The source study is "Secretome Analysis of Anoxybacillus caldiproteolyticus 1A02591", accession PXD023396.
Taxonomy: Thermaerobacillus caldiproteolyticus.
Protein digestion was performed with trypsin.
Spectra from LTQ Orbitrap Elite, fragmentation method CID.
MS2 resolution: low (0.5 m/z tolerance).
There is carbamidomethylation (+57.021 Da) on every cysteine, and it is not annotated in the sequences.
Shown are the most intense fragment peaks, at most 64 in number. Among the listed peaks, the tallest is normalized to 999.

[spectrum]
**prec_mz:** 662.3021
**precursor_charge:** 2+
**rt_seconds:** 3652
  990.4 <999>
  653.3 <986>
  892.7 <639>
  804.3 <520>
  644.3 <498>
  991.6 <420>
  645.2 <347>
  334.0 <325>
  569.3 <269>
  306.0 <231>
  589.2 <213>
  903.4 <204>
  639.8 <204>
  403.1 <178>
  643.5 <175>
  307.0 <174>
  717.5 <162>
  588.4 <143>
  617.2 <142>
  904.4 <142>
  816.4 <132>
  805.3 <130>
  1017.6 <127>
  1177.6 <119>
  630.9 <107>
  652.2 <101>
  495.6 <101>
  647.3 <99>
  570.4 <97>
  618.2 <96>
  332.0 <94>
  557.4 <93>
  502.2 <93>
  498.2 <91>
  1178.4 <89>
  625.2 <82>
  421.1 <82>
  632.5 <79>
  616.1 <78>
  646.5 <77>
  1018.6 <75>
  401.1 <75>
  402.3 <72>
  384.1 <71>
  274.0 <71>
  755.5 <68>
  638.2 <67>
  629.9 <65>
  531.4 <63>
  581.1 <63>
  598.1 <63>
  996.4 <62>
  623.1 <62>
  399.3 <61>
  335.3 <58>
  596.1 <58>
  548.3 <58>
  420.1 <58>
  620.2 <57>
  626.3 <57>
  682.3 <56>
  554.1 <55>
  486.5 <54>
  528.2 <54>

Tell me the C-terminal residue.
K = lysine.

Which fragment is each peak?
[(420.1, "y3 +LCK"), (557.4, "y4 +H"), (717.5, "y5 +C"), (804.3, "y6 +S"), (903.4, "y7 +V"), (990.4, "y8 +S"), (495.6, "y8++"), (334.0, "b2 +FW"), (421.1, "b3 +S"), (1017.6, "b8"), (1177.6, "b9 +C"), (502.2, "b4-H2O"), (306.0, "a2"), (403.1, "b3-H2O or y3-NH3"), (653.3, "parent-H2O++"), (805.3, "y6 isotope"), (991.6, "y8 isotope"), (1018.6, "b8 isotope")]

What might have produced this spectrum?
FWSVSCHLCK
Certainty: near certain, 99%

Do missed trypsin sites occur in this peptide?
No missed cleavages.

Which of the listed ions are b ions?
b2, b3, b8 and b9.